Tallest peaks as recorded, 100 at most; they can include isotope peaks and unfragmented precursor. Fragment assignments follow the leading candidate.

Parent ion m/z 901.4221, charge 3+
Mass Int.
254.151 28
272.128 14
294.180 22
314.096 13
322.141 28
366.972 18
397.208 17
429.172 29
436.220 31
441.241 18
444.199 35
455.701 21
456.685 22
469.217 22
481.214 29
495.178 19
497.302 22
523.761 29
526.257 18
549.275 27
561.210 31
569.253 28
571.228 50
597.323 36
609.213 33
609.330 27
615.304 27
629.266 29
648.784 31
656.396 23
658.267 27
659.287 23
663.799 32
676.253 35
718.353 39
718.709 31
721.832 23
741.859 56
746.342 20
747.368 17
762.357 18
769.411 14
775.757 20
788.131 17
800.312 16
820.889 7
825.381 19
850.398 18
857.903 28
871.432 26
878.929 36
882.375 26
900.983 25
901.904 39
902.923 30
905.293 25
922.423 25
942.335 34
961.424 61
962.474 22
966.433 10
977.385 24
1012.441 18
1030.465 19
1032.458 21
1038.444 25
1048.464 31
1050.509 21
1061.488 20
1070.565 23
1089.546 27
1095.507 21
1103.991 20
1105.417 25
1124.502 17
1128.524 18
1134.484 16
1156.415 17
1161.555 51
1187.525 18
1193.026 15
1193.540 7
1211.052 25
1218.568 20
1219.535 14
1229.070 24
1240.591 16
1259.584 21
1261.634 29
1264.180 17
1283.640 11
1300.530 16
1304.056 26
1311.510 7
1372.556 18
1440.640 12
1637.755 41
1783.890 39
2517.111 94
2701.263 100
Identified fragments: 397.21 -> y3 +SYK, 961.42 -> y8, 481.21 -> y8++, 1048.46 -> y9 +S, 1161.56 -> y10 +L, 2517.11 -> y23, 497.30 -> b5, 1095.51 -> b11, 721.83 -> b14++ +M[Oxidation]TV, 871.43 -> b17++ +VLS, 1030.47 -> y9-H2O, 718.35 -> b7-NH3, 762.36 -> b15-H2O++, 1637.76 -> b16-NH3
Assignment: GKPTLESSSDAM[Oxidation]TVVLSTDYANSYK + a sodium ion in place of a proton (+21.982 Da) (site open) (40%); else other (60%)
Measured neutral mass: 2701.244 Da

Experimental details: The sample is from Mus musculus. Experimental condition: material: sperm from caudal epididymis; time: 8 weeks old; multiplexed genotypes: Tmem232 knockout and wild type. enzyme=trypsin. For these measurements the instrument was timsTOF Pro. Peaks come from MaxQuant's processed lists, in which most multiply charged fragments are given as 1+.